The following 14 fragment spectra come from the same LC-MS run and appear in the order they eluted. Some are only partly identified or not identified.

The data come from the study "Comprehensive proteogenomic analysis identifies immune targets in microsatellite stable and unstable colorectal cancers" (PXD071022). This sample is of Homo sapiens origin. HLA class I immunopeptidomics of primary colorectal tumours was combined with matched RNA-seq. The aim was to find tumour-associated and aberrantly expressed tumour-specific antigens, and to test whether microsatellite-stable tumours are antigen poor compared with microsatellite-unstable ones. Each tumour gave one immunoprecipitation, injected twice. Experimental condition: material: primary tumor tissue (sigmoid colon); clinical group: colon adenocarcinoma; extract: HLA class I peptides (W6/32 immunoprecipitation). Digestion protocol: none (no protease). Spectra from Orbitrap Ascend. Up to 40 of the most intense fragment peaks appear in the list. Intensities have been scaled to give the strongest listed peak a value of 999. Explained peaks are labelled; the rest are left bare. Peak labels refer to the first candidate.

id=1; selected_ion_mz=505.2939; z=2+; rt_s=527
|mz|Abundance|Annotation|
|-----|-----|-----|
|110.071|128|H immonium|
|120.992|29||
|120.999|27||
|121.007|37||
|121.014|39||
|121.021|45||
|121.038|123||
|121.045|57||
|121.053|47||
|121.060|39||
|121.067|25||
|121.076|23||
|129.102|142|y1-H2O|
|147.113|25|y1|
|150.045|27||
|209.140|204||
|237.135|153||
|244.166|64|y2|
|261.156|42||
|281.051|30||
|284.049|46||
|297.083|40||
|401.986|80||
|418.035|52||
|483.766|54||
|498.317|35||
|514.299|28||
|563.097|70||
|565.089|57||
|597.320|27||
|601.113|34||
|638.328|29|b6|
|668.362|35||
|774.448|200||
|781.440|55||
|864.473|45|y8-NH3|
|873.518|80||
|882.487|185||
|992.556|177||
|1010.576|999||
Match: KESGVHKPK [35%]
Observed mass: 1008.573 Da

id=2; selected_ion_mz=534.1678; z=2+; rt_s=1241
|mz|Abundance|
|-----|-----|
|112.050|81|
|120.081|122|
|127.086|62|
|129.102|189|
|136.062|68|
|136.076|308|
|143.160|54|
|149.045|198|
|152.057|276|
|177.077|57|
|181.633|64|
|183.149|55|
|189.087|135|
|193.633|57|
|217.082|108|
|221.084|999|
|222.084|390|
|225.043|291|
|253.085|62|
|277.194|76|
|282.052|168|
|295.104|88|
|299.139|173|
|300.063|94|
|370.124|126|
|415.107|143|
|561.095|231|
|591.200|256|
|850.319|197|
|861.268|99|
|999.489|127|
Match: no reliable match
Observed mass: 1066.321 Da

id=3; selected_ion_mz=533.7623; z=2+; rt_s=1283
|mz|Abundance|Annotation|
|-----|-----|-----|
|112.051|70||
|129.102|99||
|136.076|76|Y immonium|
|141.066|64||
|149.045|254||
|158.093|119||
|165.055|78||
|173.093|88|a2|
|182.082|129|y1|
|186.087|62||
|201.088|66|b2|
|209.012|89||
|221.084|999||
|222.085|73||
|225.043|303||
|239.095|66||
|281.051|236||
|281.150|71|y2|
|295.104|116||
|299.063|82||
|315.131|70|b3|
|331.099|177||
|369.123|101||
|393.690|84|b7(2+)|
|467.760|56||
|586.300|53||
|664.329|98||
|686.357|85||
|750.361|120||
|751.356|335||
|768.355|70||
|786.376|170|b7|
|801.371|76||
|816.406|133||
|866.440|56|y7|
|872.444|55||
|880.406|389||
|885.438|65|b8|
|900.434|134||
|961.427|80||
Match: AENKNTQVY [75%]
Observed mass: 1065.510 Da

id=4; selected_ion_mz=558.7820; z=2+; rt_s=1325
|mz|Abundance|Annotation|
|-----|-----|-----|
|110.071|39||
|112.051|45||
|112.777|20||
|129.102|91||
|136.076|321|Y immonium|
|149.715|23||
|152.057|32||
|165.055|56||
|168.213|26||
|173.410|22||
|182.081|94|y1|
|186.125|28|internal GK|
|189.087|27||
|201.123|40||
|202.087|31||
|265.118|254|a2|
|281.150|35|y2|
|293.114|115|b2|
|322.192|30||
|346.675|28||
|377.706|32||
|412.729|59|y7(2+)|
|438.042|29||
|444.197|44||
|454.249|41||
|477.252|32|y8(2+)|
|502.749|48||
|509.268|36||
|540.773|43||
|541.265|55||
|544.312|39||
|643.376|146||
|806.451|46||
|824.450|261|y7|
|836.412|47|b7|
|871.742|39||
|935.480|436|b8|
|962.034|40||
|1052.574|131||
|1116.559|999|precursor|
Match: YEGKTKEVY [85%]
Precursor error: -0.4 ppm | Intensity explained: 68% | From protein: Bifunctional phosphoribosylaminoimidazole carboxylase/phosphoribosylaminoimidazole succinocarboxamide synthetase (PAICS, P22234) | Protein positions: 14-22 | Taxon: Homo sapiens | Observed mass: 1115.549 Da

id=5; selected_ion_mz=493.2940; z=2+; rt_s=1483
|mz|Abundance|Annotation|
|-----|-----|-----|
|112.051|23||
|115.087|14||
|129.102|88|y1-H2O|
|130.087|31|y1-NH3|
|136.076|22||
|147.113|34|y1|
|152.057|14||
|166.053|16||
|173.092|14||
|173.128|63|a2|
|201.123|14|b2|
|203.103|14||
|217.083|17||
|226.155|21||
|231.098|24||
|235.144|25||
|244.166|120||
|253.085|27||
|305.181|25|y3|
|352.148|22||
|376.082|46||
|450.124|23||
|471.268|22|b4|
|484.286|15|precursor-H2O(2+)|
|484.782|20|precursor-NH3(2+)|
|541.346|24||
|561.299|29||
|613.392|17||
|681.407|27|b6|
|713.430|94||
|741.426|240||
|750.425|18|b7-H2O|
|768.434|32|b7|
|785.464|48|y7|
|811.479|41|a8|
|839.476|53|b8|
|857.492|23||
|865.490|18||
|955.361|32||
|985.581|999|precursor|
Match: SLNRPLSAK [85%]
Precursor error: +1.8 ppm | Intensity explained: 63% | From protein: CLIP-associating protein 1 (CLASP1, Q7Z460) | Protein positions: 562-570 | Taxon: Homo sapiens | Observed mass: 984.573 Da

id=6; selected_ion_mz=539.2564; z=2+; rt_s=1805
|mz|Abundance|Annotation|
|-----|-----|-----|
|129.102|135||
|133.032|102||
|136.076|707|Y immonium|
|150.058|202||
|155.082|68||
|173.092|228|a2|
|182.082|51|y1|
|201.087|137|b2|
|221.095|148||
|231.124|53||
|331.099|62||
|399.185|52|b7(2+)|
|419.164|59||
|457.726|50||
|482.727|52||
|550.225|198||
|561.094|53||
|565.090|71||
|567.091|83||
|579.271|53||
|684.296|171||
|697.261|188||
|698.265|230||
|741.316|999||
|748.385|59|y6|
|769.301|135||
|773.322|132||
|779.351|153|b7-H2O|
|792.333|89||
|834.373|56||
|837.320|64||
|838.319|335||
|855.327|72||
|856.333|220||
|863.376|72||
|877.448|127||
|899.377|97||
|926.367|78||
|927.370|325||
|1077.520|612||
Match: AEEAMKHVY [75%]
Observed mass: 1076.498 Da
Likely co-fragmented peptide: RYDDM[Oxidation]ASAM [z=2] - 150.058 (y1); 221.095 (y2); 550.225 (b4); 697.261 (b5); 855.327 (b7); 926.367 (b8)

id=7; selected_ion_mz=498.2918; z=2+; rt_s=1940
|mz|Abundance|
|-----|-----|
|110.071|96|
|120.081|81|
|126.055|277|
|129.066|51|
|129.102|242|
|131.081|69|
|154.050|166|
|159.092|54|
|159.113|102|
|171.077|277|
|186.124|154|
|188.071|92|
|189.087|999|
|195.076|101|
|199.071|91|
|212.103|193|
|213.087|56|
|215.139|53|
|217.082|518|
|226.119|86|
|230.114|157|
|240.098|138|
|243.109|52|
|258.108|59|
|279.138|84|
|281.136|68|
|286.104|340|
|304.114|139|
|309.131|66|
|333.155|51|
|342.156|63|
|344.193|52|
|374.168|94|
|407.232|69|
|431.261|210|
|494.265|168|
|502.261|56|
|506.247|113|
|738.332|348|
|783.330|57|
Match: unidentified
Observed mass: 994.569 Da

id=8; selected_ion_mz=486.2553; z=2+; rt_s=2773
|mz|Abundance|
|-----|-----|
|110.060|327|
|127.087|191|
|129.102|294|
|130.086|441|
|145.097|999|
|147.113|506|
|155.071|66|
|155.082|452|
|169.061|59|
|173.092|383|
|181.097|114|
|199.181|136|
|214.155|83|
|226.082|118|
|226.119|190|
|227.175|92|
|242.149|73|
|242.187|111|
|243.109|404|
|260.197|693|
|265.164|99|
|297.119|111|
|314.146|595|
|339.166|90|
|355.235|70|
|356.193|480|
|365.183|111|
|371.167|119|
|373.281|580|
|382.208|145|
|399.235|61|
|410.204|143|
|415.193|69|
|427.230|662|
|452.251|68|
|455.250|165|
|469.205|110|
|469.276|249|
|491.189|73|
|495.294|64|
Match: no confident match
Observed mass: 970.496 Da

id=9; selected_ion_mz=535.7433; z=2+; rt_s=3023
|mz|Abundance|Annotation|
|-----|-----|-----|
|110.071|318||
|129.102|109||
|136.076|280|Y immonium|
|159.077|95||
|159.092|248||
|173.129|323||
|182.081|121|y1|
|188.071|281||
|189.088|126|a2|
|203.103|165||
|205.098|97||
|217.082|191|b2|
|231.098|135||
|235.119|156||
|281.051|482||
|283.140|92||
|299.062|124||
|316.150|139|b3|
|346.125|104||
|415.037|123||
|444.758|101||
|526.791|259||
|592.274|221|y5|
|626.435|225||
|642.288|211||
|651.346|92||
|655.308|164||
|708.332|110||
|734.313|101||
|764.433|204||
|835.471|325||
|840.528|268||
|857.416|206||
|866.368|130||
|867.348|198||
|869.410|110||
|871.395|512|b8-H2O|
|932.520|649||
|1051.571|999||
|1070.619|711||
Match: SEVYPGQQY [70%]
Observed mass: 1069.472 Da
Likely co-fragmented peptide: HPAIALREY [z=2] - 235.119 (b2); 651.346 (y5); 764.433 (y6); 835.471 (y7); 932.520 (y8)

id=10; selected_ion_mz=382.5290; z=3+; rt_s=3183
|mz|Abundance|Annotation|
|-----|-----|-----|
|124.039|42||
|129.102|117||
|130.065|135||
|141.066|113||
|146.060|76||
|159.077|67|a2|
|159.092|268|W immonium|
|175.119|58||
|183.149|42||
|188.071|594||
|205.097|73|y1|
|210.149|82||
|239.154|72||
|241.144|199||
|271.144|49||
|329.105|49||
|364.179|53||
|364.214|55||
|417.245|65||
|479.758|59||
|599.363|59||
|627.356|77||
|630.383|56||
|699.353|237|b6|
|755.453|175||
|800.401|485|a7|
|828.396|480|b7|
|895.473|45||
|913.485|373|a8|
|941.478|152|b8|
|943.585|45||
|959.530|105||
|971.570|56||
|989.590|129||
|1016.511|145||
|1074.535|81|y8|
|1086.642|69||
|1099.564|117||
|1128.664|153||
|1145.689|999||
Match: ADREARELW [80%]
Observed mass: 1144.565 Da

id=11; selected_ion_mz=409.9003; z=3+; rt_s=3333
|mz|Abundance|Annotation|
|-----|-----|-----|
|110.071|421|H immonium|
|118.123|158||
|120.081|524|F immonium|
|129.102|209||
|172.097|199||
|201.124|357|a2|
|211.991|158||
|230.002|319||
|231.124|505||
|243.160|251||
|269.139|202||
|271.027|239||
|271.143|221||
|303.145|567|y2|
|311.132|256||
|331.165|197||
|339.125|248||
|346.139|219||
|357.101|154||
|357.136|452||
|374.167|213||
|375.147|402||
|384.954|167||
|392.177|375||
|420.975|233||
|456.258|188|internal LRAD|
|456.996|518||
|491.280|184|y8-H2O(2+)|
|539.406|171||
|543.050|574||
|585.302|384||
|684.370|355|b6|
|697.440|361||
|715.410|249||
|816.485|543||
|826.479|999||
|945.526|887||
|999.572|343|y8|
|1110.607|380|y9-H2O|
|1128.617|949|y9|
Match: VELRADIKHF [75%]
Observed mass: 1226.679 Da

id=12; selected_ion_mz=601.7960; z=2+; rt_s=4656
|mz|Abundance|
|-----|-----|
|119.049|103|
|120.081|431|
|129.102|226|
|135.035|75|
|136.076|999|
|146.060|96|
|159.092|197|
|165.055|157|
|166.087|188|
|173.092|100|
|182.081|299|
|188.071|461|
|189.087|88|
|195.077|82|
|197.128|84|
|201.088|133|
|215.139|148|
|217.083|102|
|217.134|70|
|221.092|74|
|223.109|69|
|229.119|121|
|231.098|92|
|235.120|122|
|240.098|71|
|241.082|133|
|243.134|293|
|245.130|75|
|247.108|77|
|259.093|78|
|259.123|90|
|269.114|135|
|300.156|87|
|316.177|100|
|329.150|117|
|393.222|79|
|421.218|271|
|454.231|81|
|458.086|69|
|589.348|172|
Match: no reliable match
Observed mass: 1201.577 Da

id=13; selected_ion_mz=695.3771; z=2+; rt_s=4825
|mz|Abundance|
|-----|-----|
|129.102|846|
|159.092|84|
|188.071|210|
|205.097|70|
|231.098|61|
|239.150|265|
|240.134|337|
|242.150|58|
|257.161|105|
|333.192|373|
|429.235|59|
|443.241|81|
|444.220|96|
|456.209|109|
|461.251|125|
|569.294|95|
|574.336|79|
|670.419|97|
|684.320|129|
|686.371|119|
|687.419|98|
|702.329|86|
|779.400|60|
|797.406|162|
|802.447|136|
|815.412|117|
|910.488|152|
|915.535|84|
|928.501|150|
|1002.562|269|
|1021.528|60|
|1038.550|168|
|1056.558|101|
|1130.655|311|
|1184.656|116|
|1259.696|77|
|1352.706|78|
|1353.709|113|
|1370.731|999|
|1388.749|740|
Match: none found
Observed mass: 1388.740 Da
Some peaks fit a peptide that may have been co-isolated: EEKSIDLIQKW [z=2] - 205.097 (y1); 333.192 (y2); 461.251 (y3); 574.336 (y4); 687.419 (y5); 702.329 (b6); 802.447 (y6); 815.412 (b7); 915.535 (y7); 928.501 (b8); 1002.562 (y8); 1056.558 (b9); 1130.655 (y9); 1184.656 (b10); 1259.696 (y10)

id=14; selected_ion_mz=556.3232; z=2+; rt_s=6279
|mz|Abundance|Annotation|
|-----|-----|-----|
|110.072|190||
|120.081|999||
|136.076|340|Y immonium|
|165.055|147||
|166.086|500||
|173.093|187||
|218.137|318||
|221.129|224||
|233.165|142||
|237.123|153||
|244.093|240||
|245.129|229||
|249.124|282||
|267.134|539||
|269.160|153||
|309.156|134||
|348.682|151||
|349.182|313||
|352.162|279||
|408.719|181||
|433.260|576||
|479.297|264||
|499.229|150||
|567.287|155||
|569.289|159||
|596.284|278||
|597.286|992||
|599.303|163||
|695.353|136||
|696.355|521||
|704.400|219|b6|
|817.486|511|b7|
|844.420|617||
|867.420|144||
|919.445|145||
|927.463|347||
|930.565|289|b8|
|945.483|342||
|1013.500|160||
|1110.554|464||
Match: KLLDAYLLY [35%] / KYEVLALLY [5%] / TAIALSFLIY [5%]
Observed mass: 1110.632 Da